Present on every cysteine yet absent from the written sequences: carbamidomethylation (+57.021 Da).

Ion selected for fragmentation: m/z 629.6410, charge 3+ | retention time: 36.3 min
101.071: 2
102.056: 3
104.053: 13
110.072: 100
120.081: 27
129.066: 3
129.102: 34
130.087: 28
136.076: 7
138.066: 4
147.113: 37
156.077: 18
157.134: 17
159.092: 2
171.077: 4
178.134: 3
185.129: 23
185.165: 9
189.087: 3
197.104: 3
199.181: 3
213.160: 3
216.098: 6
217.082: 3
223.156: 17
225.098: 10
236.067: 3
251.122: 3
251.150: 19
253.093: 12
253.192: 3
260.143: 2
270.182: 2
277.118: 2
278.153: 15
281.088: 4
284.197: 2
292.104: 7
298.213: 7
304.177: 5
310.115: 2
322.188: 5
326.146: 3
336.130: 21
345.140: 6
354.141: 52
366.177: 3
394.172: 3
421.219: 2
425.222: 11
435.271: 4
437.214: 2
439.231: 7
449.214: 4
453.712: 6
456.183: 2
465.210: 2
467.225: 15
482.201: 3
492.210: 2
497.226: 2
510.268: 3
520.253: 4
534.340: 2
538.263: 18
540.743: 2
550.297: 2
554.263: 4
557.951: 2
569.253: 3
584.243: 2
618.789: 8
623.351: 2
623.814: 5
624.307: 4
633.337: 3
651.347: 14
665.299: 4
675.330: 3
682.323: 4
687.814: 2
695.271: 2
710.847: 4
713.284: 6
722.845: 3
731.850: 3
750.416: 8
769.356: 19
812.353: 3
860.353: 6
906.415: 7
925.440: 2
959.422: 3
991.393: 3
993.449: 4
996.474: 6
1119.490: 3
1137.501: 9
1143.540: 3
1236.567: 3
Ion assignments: 147.113 y1; 278.153 y2; 425.222 y3; 554.263 y4; 682.323 y5; 769.356 y6; 906.415 y7; 453.712 y7^2; 993.449 y8; 497.226 y8^2; 540.743 y9^2; 1137.501 y10; 569.253 y10^2; 1236.567 y11; 618.789 y11^2; 675.330 y12^2; 710.847 y13^2; 217.082 b2; 354.141 b3; 467.225 b4; 538.263 b5; 651.347 b6; 750.416 b7; 731.850 b14^2; 129.102 y1-H2O; 130.087 y1-NH3; 260.143 y2-H2O; 665.299 y5-NH3; 1119.490 y10-H2O; 336.130 b3-H2O; 449.214 b4-H2O; 520.253 b5-H2O; 633.337 b6-H2O; 722.845 b14-H2O^2; 189.087 a2; 326.146 a3; 439.231 a4; 510.268 a5; 623.351 a6; 157.134 int. LA-CO; 185.129 int. LA; 185.165 int. LV-CO; 197.104 int. SH-CO; 213.160 int. LV; 216.098 int. SQ; 223.156 int. HL-CO; 225.098 int. SH; 251.150 int. HL; 253.093 int. DH; 270.182 int. LVG; 277.118 int. EF; 284.197 int. ALV; 298.213 int. LAL; 322.188 int. HLA; 345.140 int. SQE; 366.177 int. DHL; 435.271 int. HLAL; 437.214 int. DHLA; 482.201 int. HSQE; 492.210 int. SQEF; 101.071 immonium Q; 102.056 immonium E; 104.053 immonium M; 110.072 immonium H; 120.081 immonium F
What it could be: {"TDHLALVGSSHSQEFMK": "firm"}
Modified residues: none
Theoretical neutral mass: 1885.8992 Da
Precursor error: +1.0 ppm
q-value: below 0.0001
From protein: Protein transport protein Sec16B (Sec16b, Q91XT4)
Taxon: Mus musculus
Observed mass: 1885.901 Da
Order not fixed by the main ion series: T1-D2

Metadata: The sample comes from Mus musculus. The digest was prepared with trypsin. Fragmented by HCD.